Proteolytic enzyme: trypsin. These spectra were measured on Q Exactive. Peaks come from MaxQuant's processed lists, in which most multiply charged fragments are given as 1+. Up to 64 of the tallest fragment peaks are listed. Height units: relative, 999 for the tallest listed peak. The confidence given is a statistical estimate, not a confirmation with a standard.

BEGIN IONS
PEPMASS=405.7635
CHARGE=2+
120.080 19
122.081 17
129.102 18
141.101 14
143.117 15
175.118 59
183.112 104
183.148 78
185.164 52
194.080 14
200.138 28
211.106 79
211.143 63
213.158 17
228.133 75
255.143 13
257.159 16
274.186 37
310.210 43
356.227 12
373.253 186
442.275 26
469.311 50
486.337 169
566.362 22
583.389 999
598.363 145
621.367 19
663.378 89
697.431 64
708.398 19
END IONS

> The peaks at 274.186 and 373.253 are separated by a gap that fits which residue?
The gap comes to 99.067. The residue that fits is valine (V), residue mass 99.068.

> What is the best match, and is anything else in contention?
LNPLVVR (very high)

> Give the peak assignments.
| m/z | ion |
|---|---|
| 175.118 | y1 |
| 183.148 | internal-PL-CO |
| 185.164 | internal-LV-CO |
| 200.138 | a2 |
| 211.106 | b2-NH3 |
| 211.143 | internal-PL |
| 213.158 | internal-LV |
| 228.133 | b2 |
| 257.159 | y2-NH3 |
| 274.186 | y2 |
| 310.210 | internal-PLV |
| 356.227 | y3-NH3 |
| 373.253 | y3 |
| 469.311 | y4-NH3 |
| 486.337 | y4 |
| 566.362 | y5-NH3 |
| 583.389 | y5 |
| 697.431 | y6 |

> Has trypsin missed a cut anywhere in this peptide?
No.

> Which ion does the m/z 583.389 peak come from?
The peak at m/z 583.389 is the ion y5, which here means the last 5 residues (PLVVR), charge 1+.

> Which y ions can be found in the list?
y1, y2, y3, y4, y5 and y6.